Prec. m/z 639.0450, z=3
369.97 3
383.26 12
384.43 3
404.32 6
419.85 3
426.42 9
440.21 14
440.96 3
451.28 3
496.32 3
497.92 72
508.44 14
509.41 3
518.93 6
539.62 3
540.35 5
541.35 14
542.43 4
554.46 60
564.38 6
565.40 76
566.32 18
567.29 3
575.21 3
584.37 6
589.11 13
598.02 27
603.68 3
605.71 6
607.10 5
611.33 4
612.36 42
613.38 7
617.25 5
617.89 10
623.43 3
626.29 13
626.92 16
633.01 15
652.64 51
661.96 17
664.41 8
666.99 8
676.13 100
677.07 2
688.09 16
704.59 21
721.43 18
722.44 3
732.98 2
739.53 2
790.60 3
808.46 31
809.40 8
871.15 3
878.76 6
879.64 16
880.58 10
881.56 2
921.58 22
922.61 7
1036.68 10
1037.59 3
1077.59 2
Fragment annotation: 404.32 (b1+), 440.21 (b6++), 451.28 (y1+), 497.92 (b7++), 508.44 (y2+), 509.41 (y2+ iso1), 518.93 (y8++), 541.35 (b2+), 542.43 (b2+ iso1), 554.46 (b8++), 565.40 (y3+), 566.32 (y3+ iso1), 584.37 (a3+), 598.02 (b9++), 612.36 (b3+), 613.38 (b3+ iso1), 626.29 (b10++), 652.64 (y11++), 664.41 (y4+), 676.13 (b11++), 688.09 (y12++), 704.59 (b12++), 721.43 (y5+), 722.44 (y5+ iso1), 732.98 (b13++), 808.46 (y6+), 809.40 (y6+ iso1), 879.64 (b6+), 880.58 (b6+ iso1), 921.58 (y7+), 922.61 (y7+ iso1), 1036.68 (y8+), 1037.59 (y8+ iso1)
Best candidate: (tmtpro)-VHAPGLN(deam)LSGVGGK(tmtpro) 98%
Modified residues: a TMTpro tag on the N-terminus, deamidation on N7 and a TMTpro tag on K14 | Cleavages seen: 11 of 13 | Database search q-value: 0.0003 | Protein match: Neuroblast differentiation-associated protein AHNAK (AHNAK, Q09666) | Species: Homo sapiens | Measured neutral mass: 1914.113 Da

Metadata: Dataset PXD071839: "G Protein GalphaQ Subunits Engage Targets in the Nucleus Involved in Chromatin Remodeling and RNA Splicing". Material from Homo sapiens was analysed. Sample details: strain: HEK293A; material: cells; extract: streptavidin pulldown of biotinylated proteins; multiplexed conditions: Galphaq(Q209L)-TurboID, Galphaq(wild type)-TurboID, TurboID-CaaX control. Proteins were proteolysed with trypsin. Instrument: Orbitrap Fusion (fragmentation by CID). Fragment m/z values are accurate only to about 0.5.